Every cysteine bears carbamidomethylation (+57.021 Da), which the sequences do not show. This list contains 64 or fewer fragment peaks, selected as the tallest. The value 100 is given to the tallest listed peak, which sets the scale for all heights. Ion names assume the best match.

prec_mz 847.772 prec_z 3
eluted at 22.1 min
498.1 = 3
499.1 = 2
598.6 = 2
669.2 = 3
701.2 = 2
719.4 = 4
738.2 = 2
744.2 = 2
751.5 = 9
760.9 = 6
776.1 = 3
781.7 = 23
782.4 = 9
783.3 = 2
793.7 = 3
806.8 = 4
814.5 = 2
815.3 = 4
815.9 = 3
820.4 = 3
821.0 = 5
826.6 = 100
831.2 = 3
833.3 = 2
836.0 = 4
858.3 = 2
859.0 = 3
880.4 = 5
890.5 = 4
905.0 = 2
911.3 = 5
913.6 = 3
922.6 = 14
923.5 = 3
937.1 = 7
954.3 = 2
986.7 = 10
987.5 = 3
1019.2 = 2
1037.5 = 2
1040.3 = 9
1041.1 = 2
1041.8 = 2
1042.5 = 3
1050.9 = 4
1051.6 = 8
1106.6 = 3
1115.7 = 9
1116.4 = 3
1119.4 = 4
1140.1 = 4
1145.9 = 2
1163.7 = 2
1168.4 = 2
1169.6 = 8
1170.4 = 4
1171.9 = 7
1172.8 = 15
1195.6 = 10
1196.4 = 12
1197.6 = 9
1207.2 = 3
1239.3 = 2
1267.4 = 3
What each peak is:
m/z 669.2: y6
m/z 782.4: y7 +I
m/z 911.3: y8 +E
m/z 1040.3: y9 +E
m/z 922.6: y16++
m/z 986.7: y17++ +K
m/z 1115.7: y19++ +EE
m/z 781.7: y20+++ +L
m/z 826.6: b7
m/z 751.5: b13++
m/z 815.9: b14++ +E
m/z 880.4: b15++ +E
m/z 937.1: b16++ +I
m/z 1169.6: b20++
m/z 783.3: y7 13C
m/z 1041.1: y9 13C
Best candidate: VVLEEKKPMM[Oxidation]TAKEEISNYTGK
Confidence in the match: moderate, 65%
Could also be: VVLEEKKPM[Oxidation]MTAKEEISNYTGK - very low, 35%
Same sequence; the site is what is uncertain.
Protein: Aldehyde-alcohol dehydrogenase (C8U37_1337, A0A2T5I843); Protein positions: 6-27; Organism: Trichococcus patagoniensis; Observed mass: 2540.294 Da

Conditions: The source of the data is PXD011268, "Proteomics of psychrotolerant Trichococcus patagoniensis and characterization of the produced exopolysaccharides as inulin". Source organism: Trichococcus patagoniensis. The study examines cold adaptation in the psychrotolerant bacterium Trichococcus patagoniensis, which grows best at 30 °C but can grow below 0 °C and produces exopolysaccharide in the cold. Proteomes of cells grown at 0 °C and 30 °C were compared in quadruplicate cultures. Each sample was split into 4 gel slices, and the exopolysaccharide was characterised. Recorded for this sample: strain: DSM 18806T; material: cells; treatment: growth at 30 °C; extract: French press lysate, in-gel tryptic digest; fraction: gel slice a. The sample was digested using trypsin. Instrument: LTQ Orbitrap (fragmentation by CID). Fragment masses are of low resolution, good to about 0.5 m/z.